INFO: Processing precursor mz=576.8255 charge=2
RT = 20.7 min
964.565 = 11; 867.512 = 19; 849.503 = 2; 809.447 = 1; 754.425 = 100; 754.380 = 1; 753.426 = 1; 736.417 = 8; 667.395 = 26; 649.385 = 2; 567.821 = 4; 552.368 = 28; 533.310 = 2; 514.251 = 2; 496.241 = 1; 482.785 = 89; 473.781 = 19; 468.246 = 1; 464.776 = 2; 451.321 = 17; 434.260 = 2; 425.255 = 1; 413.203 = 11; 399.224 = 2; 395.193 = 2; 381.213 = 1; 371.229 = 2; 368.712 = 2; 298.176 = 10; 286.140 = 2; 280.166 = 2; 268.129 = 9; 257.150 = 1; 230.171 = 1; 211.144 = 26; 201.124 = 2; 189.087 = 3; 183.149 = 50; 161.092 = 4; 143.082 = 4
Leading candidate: STPLSDTK[+304.2071] [99%]
Mods: a TMTpro tag on K8 | Formula: C43[13C]7H86N10[15N]2O18 | Theoretical neutral mass: 1151.6359 Da | Precursor error: +0.5 ppm | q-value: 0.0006 | Taxon: Mus musculus | Measured neutral mass: 1151.636 Da
Peak labels:
- 754.43: y4
- 482.79: y6^2
- 183.15: int(PL-28)
- 552.37: y2
- 667.40: y3
- 211.14: int(PL)
- 867.51: y5
- 473.78: y6-18^2
- 451.32: y1
- 964.57: y6
- 413.20: int(PLSD)
- 298.18: int(PLS)
- 268.13: b3-18
- 736.42: y4-18
- 567.82: parent-18^2
- 161.09: a2
- 189.09: b2
- 649.39: y3-18
- 514.25: int(PLSDT)
- 280.17: int(PLS-18)
- 371.23: a4
- 399.22: b4
- 434.26: y5^2
- 533.31: y7^2
- 849.50: y5-18
- 286.14: b3
- 201.12: int(LS)
- 368.71: y4-18^2
- 425.26: y5-18^2
- 381.21: b4-18
- 468.25: b5-18

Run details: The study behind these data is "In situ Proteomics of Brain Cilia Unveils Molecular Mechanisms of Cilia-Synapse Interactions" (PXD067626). organism=Mus musculus. Recorded for this sample: extract: streptavidin-enriched biotinylated proteins; fraction: fraction 2. Digestion enzyme: trypsin. Fragmentation used: HCD.